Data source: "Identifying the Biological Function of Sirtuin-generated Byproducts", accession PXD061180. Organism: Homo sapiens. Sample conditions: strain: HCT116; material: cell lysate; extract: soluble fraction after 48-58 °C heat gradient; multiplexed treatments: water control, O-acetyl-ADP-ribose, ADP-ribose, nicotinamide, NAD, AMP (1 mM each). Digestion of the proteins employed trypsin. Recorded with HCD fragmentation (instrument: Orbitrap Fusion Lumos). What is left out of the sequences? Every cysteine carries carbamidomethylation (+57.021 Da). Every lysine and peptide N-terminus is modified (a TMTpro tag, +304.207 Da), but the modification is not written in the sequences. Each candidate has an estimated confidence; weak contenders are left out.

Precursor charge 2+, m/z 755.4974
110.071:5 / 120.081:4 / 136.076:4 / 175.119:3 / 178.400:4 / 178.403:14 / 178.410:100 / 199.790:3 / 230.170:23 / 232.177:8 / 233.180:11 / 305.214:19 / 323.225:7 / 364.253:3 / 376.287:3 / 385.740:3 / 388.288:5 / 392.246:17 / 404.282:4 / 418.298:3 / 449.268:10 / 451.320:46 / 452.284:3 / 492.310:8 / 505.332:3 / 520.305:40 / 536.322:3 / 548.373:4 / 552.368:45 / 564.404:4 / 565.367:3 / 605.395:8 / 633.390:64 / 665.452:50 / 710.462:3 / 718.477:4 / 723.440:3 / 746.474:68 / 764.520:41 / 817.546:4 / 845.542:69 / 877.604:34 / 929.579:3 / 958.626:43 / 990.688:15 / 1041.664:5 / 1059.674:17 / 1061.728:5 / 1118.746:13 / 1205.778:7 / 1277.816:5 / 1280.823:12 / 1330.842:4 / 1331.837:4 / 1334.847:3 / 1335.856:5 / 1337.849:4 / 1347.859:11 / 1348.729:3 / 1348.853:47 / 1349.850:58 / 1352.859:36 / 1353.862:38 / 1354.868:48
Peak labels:
ion	m/z
y1 +K	451.320
y2 +T	552.368
y3 +L	665.452
y4 +V	764.520
y5 +I	877.604
y6 +I	990.688
y7 +A	1061.728
y8 +G	1118.746
b1 +S	392.246
b2 +G	449.268
b3 +A	520.305
b4 +I	633.390
b5 +I	746.474
b6 +V	845.542
b7 +L	958.626
b8 +T	1059.674
b8-H2O	1041.664
a1	364.253
a3	492.310
a4	605.395
a5	718.477
a6	817.546
intact tag	305.214
Matches:
* SGAIIVLTK - near certain, 99%
Modifications: only the fixed ones
Formula: C57[13C]14H126N12[15N]4O18
Monoisotopic mass: 1508.9787 Da
Precursor mass error: +1.0 ppm
Organism: Homo sapiens
Neutral mass: 1508.980 Da
Cleavage: one end was not made by the enzyme
Residues the ladder does not order: none